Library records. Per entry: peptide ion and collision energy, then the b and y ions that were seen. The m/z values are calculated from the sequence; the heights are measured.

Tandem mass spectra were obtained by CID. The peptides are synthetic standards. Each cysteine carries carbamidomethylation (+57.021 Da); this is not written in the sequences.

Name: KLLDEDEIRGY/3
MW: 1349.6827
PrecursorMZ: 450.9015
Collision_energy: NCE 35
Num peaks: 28
178.139 1 b3++
182.081 21 y1
198.106 1 y3++
239.103 13 y2
242.186 8 b2
254.648 16 y4++
300.174 5 b5++
319.169 10 y5++
355.270 31 b3
357.687 34 b6++
376.682 55 y6++
395.204 84 y3
422.208 95 b7++
441.204 31 y7++
470.297 26 b4
478.750 27 b8++
498.717 16 y8++
508.288 100 y4
555.259 7 y9++
556.801 53 b9++
585.312 29 b10++
599.340 22 b5
611.801 1 y10++
637.330 26 y5
714.367 20 b6
752.357 6 y6
843.409 20 b7
996.427 1 y8

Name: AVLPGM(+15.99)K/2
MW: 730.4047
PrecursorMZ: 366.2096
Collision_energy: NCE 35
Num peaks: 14
147.113 1 y1
171.113 43 b2
224.615 1 y4++
281.157 33 y5++
284.197 35 b3
294.148 1 y2
330.691 2 y6++
351.170 2 y3
381.250 1 b4
438.271 1 b5
448.222 88 y4
561.307 100 y5
585.307 1 b6
660.375 1 y6

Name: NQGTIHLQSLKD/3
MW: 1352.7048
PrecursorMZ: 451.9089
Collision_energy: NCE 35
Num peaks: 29
134.045 1 y1
188.116 4 y3++
231.632 1 y4++
243.109 19 b2
262.140 2 y2
295.661 1 y5++
300.130 1 b3
326.164 1 b6++
352.203 3 y6++
375.224 1 y3
382.706 1 b7++
401.178 2 b4
420.732 21 y7++
462.256 2 y4
477.274 16 y8++
490.251 3 b9++
514.262 1 b5
527.798 5 y9++
556.309 100 y10++
590.314 1 y5
610.841 4 b11++
620.338 4 y11++
651.321 1 b6
703.398 2 y6
764.405 1 b7
840.457 1 y7
892.464 1 b8
979.496 1 b9
1092.580 1 b10

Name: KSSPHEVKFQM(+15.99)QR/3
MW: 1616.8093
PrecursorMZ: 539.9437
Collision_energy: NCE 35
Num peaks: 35
175.119 1 y1
216.134 1 b2
269.143 1 b5++
289.639 1 y4++
303.166 1 b3
303.178 1 y2
333.664 2 b6++
363.174 3 y5++
383.198 2 b7++
400.219 1 b4
427.221 6 y6++
447.246 4 b8++
450.213 2 y3
476.755 24 y7++
520.780 8 b9++
541.277 1 y8++
578.271 7 y4
584.809 1 b10++
609.806 5 y9++
658.327 24 b11++
658.332 24 y10++
666.321 7 b6
701.848 21 y11++
722.356 2 b12++
725.340 14 y5
745.364 100 y12++
765.389 4 b7
853.435 4 y6
893.484 1 b8
952.503 2 y7
1040.552 1 b9
1081.546 1 y8
1218.605 1 y9
1315.646 1 b11
1315.658 1 y10

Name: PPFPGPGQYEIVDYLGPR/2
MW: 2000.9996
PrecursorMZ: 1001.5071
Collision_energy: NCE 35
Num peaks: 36
329.193 2 y3
342.181 5 b3
439.234 2 b4
442.277 4 y4
496.255 3 b5
531.285 1 y9++
593.308 2 b6
605.341 68 y5
650.330 2 b7
705.357 2 y12++
720.367 9 y6
753.883 13 y13++
778.388 4 b8
782.394 5 y14++
819.436 10 y7
830.920 100 y15++
904.454 46 y16++
932.520 13 y8
941.452 5 b9
952.981 10 y17++
1061.563 9 y9
1070.494 8 b10
1183.578 9 b11
1224.626 18 y10
1282.647 4 b12
1352.684 4 y11
1397.674 47 b13
1409.706 2 y12
1506.759 13 y13
1560.737 1 b14
1563.780 10 y14
1660.833 41 y15
1673.821 4 b15
1730.842 1 b16
1807.901 5 y16
1827.895 1 b17

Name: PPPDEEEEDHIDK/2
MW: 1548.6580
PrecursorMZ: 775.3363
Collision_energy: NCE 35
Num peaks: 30
262.140 4 y2
292.166 1 b3
375.224 3 y3
378.680 1 y6++
407.193 6 b4
443.201 1 y7++
512.283 21 y4
536.235 2 b5
572.244 1 y9++
588.228 11 b10++
627.310 4 y5
629.757 5 y10++
644.770 4 b11++
665.278 2 b6
678.284 29 y11++
702.284 28 b12++
726.810 100 y12++
756.352 8 y6
794.320 2 b7
885.395 4 y7
923.363 3 b8
1014.437 4 y8
1038.390 26 b9
1143.480 15 y9
1175.449 7 b10
1258.507 2 y10
1288.533 9 b11
1355.560 19 y11
1403.560 3 b12
1452.613 3 y12

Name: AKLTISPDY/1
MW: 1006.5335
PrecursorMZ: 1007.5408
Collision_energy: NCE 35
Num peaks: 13
297.108 2 y2
313.223 2 b3
394.161 28 y3
414.271 9 b4
481.193 24 y4
527.355 52 b5
594.277 3 y5
614.387 100 b6
695.325 9 y6
711.440 6 b7
808.409 21 y7
826.467 67 b8
936.504 1 y8

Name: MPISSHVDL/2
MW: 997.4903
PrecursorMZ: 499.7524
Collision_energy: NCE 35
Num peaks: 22
229.101 4 b2
242.132 2 y4++
247.129 8 y2
285.648 1 y5++
327.157 3 b6++
329.164 1 y6++
342.185 12 b3
346.197 1 y3
376.692 7 b7++
385.706 4 y7++
429.217 1 b4
434.205 100 b8++
434.232 100 y8++
483.256 2 y4
516.249 1 b5
570.288 3 y5
653.308 8 b6
657.320 16 y6
752.376 11 b7
770.404 14 y7
867.403 29 b8
867.457 29 y8

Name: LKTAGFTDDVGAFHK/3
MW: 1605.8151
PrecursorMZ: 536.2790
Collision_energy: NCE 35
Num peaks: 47
172.121 1 b3++
207.639 1 b4++
216.124 1 y3++
236.150 1 b5++
242.186 18 b2
251.642 1 y4++
280.153 5 y5++
284.172 2 y2
309.684 1 b6++
329.687 23 y6++
343.234 3 b3
360.208 1 b7++
387.201 8 y7++
414.271 4 b4
417.721 2 b8++
431.240 7 y3
444.714 4 y8++
471.293 1 b5
475.235 6 b9++
495.238 5 y9++
502.277 10 y4
524.769 30 b10++
553.280 1 b11++
559.299 48 y5
568.772 3 y10++
588.798 3 b12++
597.283 11 y11++
618.361 4 b6
632.801 20 y12++
658.367 10 y6
662.333 1 b13++
683.325 100 y13++
719.409 2 b7
730.862 9 b14++
747.373 9 y14++
773.394 7 y7
834.436 3 b8
888.421 5 y8
949.463 11 b9
989.469 5 y9
1048.531 1 b10
1105.552 1 b11
1136.537 1 y10
1176.589 1 b12
1193.559 1 y11
1264.596 1 y12
1323.658 1 b13

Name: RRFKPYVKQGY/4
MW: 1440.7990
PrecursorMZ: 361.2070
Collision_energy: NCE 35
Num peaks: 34
154.097 1 b3+++
157.108 5 b2++
182.081 78 y1
196.796 1 b4+++
229.147 2 b5+++
230.643 4 b3++
239.103 26 y2
248.132 2 y4++
283.501 28 b6+++
294.690 55 b4++
297.666 13 y5++
313.210 4 b2
316.524 32 b7+++
328.183 2 y8+++
359.222 1 b8+++
367.161 13 y3
377.206 4 y9+++
401.908 90 b9+++
424.748 42 b6++
429.240 6 y10+++
460.278 49 b3
474.282 67 b7++
491.771 6 y8++
495.256 100 y4
538.330 49 b8++
565.306 2 y9++
588.373 1 b4
594.325 29 y5
602.359 1 b9++
685.426 1 b5
757.388 3 y6
848.489 1 b6
854.441 1 y7
947.557 1 b7

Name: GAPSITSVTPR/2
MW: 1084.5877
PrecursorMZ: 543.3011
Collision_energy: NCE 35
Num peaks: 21
175.119 1 y1
226.119 1 b3
272.172 8 y2
280.164 1 y5++
313.151 1 b4
330.687 1 y6++
373.219 22 y3
387.229 1 y7++
426.235 9 b5
472.288 5 y4
479.272 100 y9++
527.282 5 b6
559.320 8 y5
614.314 3 b7
660.367 24 y6
713.383 14 b8
773.452 2 y7
814.430 7 b9
860.484 2 y8
911.483 1 b10
957.536 1 y9

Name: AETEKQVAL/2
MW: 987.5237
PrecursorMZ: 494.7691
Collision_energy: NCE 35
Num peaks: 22
132.102 1 y1
201.087 13 b2
203.139 22 y2
279.684 1 y5++
280.140 1 b5++
302.135 6 b3
302.207 6 y3
344.169 1 b6++
344.205 1 y6++
393.703 9 b7++
394.729 14 y7++
429.222 100 b8++
431.177 5 b4
459.251 1 y8++
558.361 7 y5
559.272 4 b5
687.331 13 b6
687.404 13 y6
786.399 45 b7
788.451 36 y7
857.436 50 b8
917.494 1 y8

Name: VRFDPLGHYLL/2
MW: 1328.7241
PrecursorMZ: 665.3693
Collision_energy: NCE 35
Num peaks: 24
245.186 1 y2
256.177 1 b2
308.166 1 b5++
358.211 2 y6++
393.219 1 b7++
403.245 2 b3
408.249 1 y3
461.748 46 b8++
464.250 1 y8++
518.272 37 b4
543.280 100 b9++
545.308 3 y4
599.822 88 b10++
602.330 4 y5
615.325 1 b5
715.414 1 y6
728.409 7 b6
785.430 10 b7
812.466 20 y7
922.489 14 b8
927.493 1 y8
1074.562 1 y9
1085.553 3 b9
1198.637 1 b10